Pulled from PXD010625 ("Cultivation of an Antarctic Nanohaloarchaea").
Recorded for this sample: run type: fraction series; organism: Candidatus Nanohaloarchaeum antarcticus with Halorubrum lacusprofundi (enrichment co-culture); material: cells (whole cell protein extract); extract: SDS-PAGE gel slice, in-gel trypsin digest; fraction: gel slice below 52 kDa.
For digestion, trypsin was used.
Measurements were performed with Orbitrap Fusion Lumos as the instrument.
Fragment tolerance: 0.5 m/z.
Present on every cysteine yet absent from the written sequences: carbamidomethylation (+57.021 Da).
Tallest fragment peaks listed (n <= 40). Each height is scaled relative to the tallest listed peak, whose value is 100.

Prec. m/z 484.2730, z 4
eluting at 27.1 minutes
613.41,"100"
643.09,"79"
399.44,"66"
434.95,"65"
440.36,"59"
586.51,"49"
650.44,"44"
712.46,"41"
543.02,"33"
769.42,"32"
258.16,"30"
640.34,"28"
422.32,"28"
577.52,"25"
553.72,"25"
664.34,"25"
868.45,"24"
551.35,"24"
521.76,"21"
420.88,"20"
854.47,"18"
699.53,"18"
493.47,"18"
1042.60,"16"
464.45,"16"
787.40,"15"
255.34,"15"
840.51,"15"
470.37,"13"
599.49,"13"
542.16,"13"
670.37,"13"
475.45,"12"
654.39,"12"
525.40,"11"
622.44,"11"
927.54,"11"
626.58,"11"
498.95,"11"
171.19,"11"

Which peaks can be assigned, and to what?
525.40 y4; 654.39 y5; 840.51 y7; 420.88 y7^2+; 927.54 y8; 464.45 y8^2+; 1042.60 y9; 521.76 y9^2+; 586.51 y10^2+; 643.09 y11^2+; 699.53 y12^2+; 440.36 b4; 650.44 b6; 769.42 b14^2+; 551.35 b15^3+; 577.52 y10-H2O^2+; 422.32 b4-H2O; 622.44 a6

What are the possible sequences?
#1 RVPSPLLEDSSVEKIHK	99%

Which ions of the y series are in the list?
y4, y5, y7, y8, y9, y10, y11 and y12.

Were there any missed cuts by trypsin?
2 in total, after R1 and K14.

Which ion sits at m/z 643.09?
m/z 643.09 is due to y11^2+, that is, the last 11 residues (LEDSSVEKIHK), charge 2+.

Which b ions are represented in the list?
b4, b6, b14 and b15.